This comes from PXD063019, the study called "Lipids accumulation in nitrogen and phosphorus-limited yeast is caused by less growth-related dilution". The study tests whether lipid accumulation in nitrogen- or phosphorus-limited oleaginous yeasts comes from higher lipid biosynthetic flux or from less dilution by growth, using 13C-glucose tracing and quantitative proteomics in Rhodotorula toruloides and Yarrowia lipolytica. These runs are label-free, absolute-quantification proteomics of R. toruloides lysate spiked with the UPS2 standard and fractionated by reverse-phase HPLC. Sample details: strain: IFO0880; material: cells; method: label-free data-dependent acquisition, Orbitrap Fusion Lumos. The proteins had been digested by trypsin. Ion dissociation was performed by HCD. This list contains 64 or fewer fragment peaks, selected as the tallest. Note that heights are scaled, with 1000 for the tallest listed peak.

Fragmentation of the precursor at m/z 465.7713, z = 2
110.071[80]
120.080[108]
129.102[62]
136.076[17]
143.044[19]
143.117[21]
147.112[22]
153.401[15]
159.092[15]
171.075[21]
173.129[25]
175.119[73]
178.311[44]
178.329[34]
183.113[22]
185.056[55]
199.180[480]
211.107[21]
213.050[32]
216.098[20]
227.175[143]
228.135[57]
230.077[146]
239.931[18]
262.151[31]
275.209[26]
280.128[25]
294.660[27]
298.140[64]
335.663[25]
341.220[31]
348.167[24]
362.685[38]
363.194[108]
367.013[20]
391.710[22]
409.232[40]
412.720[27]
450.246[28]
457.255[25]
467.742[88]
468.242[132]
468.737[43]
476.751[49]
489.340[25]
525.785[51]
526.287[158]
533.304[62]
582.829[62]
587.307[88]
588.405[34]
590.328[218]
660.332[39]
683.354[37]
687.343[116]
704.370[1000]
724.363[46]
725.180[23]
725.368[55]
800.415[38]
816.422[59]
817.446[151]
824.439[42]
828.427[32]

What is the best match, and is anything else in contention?
LLNGGLTSR
Certainty: 0.99

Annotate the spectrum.
m/z 175.119: y1
m/z 199.180: a2
m/z 227.175: b2
m/z 228.135: internal LN
m/z 262.151: y2
m/z 341.220: b3
m/z 363.194: y3
m/z 409.232: y8^2
m/z 457.255: precursor-17^2
m/z 533.304: y5
m/z 590.328: y6
m/z 687.343: y7-17
m/z 704.370: y7
m/z 800.415: y8-17
m/z 817.446: y8